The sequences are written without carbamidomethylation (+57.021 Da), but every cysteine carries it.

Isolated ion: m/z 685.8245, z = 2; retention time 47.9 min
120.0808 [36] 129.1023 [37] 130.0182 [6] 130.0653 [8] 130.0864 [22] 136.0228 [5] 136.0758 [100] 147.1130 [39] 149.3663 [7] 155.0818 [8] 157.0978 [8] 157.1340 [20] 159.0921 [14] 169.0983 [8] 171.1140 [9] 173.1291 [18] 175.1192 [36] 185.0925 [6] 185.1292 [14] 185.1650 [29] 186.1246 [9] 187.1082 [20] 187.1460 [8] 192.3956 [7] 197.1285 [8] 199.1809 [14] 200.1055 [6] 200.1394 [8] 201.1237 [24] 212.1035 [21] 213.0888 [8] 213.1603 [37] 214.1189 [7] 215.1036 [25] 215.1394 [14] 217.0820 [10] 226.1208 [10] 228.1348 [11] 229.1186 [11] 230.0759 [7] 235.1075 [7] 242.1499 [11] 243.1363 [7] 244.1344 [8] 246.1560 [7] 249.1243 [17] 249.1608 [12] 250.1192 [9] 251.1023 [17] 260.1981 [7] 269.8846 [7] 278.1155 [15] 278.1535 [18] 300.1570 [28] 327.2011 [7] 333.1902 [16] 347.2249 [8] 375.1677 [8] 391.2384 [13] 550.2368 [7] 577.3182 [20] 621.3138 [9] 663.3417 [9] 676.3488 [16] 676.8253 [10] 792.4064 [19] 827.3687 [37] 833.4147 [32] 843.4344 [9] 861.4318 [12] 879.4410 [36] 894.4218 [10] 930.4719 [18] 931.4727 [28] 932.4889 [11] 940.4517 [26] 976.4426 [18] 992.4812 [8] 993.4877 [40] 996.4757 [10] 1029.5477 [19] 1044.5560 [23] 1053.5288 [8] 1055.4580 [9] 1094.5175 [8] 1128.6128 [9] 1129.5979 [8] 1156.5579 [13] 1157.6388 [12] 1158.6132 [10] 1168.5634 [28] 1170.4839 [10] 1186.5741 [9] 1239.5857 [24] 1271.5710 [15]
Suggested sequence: VDYNSSQWLMK
Match probability: 99%
Modified residues: none
Theoretical neutral mass: 1369.6336 Da
Precursor mass error: +0.6 ppm
Matched intensity: 30%
Observed mass: 1369.634 Da
Stretches of unproven order: S6-Q7
Ions assigned: 136.0758: Imm-Y | 993.4877: y8 | 147.1130: y1 | 129.1023: y1-H2O | 879.4410: y7 | 215.1036: b2 | 130.0864: y1-NH3 | 187.1082: a2 | 577.3182: y4 | 792.4064: y6 | 278.1535: y2 | 1271.5710: y10 | 159.0921: Imm-W | 391.2384: y3 | 1156.5579: y9 | 861.4318: y7-H2O | 676.8253: parent-H2O++

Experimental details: Digestion was done with trypsin. The spectra were recorded on Orbitrap Fusion Lumos.